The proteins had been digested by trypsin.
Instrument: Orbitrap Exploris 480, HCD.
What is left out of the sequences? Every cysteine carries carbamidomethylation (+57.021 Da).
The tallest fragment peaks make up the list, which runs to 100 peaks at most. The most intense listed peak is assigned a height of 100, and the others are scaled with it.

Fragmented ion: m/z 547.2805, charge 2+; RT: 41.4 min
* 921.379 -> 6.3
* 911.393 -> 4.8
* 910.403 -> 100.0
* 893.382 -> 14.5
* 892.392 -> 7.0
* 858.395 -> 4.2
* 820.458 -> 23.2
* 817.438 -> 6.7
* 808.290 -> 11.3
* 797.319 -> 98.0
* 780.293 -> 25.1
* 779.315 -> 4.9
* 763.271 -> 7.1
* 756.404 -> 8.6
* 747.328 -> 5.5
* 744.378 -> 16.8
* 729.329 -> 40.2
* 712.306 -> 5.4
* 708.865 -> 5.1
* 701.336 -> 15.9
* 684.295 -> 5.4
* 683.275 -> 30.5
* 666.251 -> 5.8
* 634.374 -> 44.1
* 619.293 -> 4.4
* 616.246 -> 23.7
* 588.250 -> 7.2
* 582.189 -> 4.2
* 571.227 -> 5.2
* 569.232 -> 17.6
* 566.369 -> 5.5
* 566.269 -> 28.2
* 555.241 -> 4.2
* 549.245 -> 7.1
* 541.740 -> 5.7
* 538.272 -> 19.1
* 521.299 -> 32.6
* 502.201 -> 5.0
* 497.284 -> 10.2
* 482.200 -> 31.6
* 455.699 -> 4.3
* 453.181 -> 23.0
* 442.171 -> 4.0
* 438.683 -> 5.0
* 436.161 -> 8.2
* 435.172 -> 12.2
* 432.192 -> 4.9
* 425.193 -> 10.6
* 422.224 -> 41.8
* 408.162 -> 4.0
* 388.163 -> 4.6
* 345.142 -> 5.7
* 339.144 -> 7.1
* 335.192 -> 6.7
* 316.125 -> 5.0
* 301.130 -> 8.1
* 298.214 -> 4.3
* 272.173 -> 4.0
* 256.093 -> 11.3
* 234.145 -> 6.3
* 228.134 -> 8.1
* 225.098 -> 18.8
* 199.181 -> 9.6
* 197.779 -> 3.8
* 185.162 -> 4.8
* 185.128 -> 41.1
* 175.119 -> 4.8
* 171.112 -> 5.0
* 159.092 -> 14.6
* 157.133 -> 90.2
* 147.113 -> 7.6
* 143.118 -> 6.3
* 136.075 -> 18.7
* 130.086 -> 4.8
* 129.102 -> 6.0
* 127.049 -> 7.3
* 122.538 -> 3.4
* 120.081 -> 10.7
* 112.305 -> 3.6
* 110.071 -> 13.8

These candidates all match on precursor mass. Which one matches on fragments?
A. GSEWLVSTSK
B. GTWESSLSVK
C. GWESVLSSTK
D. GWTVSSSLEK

GSEWLVSTSK, candidate A. Matched b and y ions: 6 for A, 1 for B, 4 for C and 1 for D.

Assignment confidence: 99%
Ions assigned: 127.049 = b2-H2O; 129.102 = y1-H2O; 130.086 = y1-NH3; 147.113 = y1; 159.092 = imm. W; 234.145 = y2; 256.093 = b3-H2O; 335.192 = y3; 422.224 = y4; 442.171 = b4-H2O; 538.272 = parent-H2O^2; 634.374 = y6; 820.458 = y7